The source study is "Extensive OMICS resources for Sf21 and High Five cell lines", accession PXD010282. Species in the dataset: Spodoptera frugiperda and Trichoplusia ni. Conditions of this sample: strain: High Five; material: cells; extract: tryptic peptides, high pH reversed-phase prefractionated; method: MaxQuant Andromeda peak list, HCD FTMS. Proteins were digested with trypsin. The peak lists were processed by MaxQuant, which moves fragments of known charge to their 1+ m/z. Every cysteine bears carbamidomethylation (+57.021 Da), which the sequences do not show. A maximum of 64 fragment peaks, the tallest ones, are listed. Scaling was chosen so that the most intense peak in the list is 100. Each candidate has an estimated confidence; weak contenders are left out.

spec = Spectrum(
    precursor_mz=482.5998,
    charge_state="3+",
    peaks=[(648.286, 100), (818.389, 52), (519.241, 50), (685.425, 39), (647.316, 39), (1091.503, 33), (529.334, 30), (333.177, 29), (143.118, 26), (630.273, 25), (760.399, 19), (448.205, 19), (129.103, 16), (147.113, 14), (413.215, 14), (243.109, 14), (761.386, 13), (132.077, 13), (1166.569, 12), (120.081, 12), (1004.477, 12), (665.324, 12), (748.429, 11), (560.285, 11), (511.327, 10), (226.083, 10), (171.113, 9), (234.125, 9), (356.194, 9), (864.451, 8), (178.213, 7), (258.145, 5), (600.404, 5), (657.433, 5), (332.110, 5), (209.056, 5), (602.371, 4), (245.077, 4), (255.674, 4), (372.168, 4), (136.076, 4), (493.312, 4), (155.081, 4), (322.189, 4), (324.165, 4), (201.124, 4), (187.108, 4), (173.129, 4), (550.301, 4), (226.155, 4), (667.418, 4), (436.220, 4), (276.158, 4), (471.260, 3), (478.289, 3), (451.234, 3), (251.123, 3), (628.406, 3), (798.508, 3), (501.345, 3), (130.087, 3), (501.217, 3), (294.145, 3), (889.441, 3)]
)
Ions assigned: 147.113 y1, 276.158 y2, 333.177 y3, 448.205 y4, 519.241 y5, 648.286 y6, 818.389 y8, 1004.477 y10, 529.334 b5, 628.406 b6, 685.425 b7, 798.508 b8, 129.103 y1-H2O, 130.087 y1-NH3, 258.145 y2-H2O, 251.123 y5-H2O++, 630.273 y6-H2O, 511.327 b5-H2O, 667.418 b7-H2O, 600.404 a6, 657.433 a7, 143.118 GI-CO internal, 171.113 GI internal, 173.129 LS-CO internal, 187.108 SV internal, 201.124 LS internal
Best hit: KILSSVGIEADGEK - 0.99
Chemical formula: C62H108N16O23 | Precursor error: +0.2 ppm | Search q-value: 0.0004 | Observed mass: 1444.778 Da | Specificity: one end was not made by the enzyme